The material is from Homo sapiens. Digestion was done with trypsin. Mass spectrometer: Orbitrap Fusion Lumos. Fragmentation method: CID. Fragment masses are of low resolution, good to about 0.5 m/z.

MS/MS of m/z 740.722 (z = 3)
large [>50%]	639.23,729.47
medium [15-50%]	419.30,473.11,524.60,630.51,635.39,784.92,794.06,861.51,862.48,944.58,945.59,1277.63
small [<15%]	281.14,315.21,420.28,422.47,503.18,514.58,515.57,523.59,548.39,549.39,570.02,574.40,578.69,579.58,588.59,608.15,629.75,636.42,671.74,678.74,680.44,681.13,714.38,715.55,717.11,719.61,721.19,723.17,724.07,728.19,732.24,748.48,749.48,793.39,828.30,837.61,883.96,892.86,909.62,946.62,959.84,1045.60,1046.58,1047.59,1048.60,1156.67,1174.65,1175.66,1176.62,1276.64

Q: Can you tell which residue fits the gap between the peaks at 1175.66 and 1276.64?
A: A difference of 100.98 is observed; it matches threonine (T), residue mass 101.05.

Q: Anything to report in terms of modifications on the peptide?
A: Yes. On the peptide: a TMT 6/10/11-plex tag on the N-terminus.

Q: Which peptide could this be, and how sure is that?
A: [+229.1629]-GSSLGTEWQTPVISEPFR
Reliability: secure, 99%

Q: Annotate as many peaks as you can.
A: 639.23: b10^2+, 944.58: y8, 861.51: b7, 635.39: y5, 473.11: y8^2+, 419.30: y3, 862.48: b7 iso1, 636.42: y5 iso1, 523.59: y9^2+, 548.39: y4, 1045.60: y9, 1276.64: b10, 748.48: y6, 588.59: b9^2+, 793.39: b13^2+, 1175.66: b9, 749.48: y6 iso1, 420.28: y3 iso1, 1156.67: y10-NH3, 574.40: b4, 714.38: b6-H2O, 680.44: y11^2+